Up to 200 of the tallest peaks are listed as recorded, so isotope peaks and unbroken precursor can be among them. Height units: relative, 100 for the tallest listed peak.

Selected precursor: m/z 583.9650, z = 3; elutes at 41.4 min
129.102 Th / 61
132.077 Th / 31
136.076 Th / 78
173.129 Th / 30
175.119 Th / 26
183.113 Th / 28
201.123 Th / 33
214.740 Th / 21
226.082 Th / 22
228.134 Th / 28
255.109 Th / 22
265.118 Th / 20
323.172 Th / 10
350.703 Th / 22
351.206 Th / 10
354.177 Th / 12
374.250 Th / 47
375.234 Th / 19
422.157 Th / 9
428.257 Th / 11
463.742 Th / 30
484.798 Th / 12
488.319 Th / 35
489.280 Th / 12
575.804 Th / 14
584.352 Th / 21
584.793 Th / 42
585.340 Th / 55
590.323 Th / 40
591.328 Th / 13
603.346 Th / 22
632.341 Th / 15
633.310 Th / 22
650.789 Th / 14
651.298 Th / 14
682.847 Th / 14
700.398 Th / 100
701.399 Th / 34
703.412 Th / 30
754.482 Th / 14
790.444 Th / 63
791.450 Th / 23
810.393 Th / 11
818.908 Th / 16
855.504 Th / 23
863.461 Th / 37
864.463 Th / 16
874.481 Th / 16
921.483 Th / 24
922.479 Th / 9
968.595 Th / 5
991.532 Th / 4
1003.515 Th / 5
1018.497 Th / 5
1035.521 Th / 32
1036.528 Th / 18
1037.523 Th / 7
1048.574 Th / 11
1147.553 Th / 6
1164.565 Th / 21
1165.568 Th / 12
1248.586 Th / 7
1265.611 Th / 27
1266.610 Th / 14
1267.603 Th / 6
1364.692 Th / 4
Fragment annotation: 129.102: y1-H2O, 228.134: b2, 374.250: y3, 489.280: y4, 590.323: y5, 591.328: y5 13C, 633.310: y11(2+), 682.847: y12(2+), 703.412: y6, 790.444: y7, 791.450: y7 13C, 810.393: y15-NH3(2+), 818.908: y15(2+), 921.483: y8, 922.479: y8 13C, 1018.497: y9-NH3, 1035.521: y9, 1036.528: y9 13C, 1037.523: y9 13C2, 1147.553: y10-NH3, 1164.565: y10, 1165.568: y10 13C, 1248.586: y11-NH3, 1265.611: y11, 1266.610: y11 13C, 1267.603: y11 13C2, 1364.692: y12
ID: INGTVTENMSLTDARK
Reliability: near certain
Competing matches: none
Modifications: none; Formula: C71H124N22O27S; Mass error: +0.3 ppm; Cleavages seen: 12 of 15; Species: Mus musculus; Neutral mass: 1748.873 Da; Residues the ladder does not order: G3-T4, A14-K16

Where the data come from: Sample from Mus musculus. Conditions of this sample: material: nuclear extract; extract: GFP-trap immunoprecipitate. Digest: trypsin. How were the spectra acquired? On Q Exactive HF-X, using HCD.